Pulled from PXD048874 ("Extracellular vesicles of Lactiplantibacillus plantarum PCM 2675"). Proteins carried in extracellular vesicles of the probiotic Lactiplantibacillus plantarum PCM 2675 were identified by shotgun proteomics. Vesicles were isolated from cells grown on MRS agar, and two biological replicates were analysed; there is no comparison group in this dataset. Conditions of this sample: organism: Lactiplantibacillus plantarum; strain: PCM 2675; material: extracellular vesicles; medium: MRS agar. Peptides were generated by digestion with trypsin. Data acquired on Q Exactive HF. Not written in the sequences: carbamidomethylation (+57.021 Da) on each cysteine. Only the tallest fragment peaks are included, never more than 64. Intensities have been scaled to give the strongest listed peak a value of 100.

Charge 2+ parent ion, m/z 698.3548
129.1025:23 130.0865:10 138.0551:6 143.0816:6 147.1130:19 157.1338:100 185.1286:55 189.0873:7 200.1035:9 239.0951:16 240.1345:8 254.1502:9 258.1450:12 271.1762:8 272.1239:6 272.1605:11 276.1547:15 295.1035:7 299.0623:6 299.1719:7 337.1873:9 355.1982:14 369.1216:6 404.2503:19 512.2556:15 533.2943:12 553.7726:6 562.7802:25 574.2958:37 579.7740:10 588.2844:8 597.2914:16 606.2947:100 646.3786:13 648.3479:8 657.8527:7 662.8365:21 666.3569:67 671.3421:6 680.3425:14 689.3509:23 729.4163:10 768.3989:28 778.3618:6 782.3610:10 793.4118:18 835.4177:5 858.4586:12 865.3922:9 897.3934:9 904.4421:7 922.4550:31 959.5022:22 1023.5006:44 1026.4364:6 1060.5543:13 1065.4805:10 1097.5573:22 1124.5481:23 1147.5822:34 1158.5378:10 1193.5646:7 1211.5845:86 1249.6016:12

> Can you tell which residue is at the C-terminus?
K (lysine).

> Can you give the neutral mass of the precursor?
The neutral mass is 1394.695 Da, from (m/z − 1.00728) × 2.

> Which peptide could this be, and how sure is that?
ALSTTEM(+15.99)LEKEK
Assignment confidence: 99%

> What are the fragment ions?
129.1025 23 y1-18
130.0865 10 y1-17
138.0551 6 ?
143.0816 6 ?
147.1130 19 y1
157.1338 100 a2
185.1286 55 b2
189.0873 7 int(ST)
200.1035 9 ?
239.0951 16 ?
240.1345 8 ?
254.1502 9 b3-18
258.1450 12 y2-18
271.1762 8 ?
272.1239 6 ?
272.1605 11 b3
276.1547 15 y2
295.1035 7 ?
299.0623 6 ?
299.1719 7 ?
337.1873 9 ?
355.1982 14 b4-18
369.1216 6 ?
404.2503 19 y3
512.2556 15 y8^2+
533.2943 12 y4
553.7726 6 y9-18^2+
562.7802 25 y9^2+
574.2958 37 y10-64^2+
579.7740 10 ?
588.2844 8 ?
597.2914 16 y10-18^2+
606.2947 100 y10^2+
646.3786 13 y5
648.3479 8 ?
657.8527 7 ?
662.8365 21 y11^2+
666.3569 67 precursor-64^2+
671.3421 6 ?
680.3425 14 ?
689.3509 23 precursor-18^2+
729.4163 10 y6-64
768.3989 28 ?
778.3618 6 ?
782.3610 10 ?
793.4118 18 y6
835.4177 5 ?
858.4586 12 y7-64
865.3922 9 ?
897.3934 9 ?
904.4421 7 y7-18
922.4550 31 y7
959.5022 22 y8-64
1023.5006 44 y8
1026.4364 6 ?
1060.5543 13 y9-64
1065.4805 10 ?
1097.5573 22 ?
1124.5481 23 y9
1147.5822 34 y10-64
1158.5378 10 ?
1193.5646 7 y10-18
1211.5845 86 y10
1249.6016 12 b11